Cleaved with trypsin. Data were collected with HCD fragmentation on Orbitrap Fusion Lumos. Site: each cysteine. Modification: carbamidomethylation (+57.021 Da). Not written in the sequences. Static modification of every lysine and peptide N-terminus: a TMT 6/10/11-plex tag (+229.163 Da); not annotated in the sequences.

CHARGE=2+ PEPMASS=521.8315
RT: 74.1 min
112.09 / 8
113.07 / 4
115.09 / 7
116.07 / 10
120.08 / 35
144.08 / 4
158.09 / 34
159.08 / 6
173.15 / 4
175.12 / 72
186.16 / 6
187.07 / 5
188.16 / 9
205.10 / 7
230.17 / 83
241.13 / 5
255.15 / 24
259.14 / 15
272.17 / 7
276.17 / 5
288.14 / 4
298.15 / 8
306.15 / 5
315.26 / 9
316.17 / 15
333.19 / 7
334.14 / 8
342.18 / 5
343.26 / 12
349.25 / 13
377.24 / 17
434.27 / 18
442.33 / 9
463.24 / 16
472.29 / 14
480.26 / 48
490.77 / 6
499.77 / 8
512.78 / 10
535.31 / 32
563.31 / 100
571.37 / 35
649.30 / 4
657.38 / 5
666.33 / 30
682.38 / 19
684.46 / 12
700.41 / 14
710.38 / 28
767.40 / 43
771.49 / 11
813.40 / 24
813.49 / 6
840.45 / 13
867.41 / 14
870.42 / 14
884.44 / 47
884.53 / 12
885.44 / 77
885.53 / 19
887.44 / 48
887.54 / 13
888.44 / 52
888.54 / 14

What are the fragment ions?
y1 +R = 175.12 | y2 +P = 272.17 | y4 +IS = 472.29 | y6 +VE = 700.41 | b1 +I = 343.26 | b2 +V = 442.33 | b3 +E = 571.37 | b4 +I = 684.46 | b5 +S = 771.49 | y1-NH3 = 158.09 | y2-NH3 = 255.15 | y3-NH3 = 342.18 | a1 = 315.26 | Imm-R-NH3 = 112.09 | intact tag = 230.17

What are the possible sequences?
IVEISPR
Match probability: 0.99

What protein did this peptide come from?
YbbR family protein (Dhaf_0833, B8FX10), residues 107 to 113.

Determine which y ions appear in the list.
y1, y2, y4 and y6.

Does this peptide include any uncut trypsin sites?
None.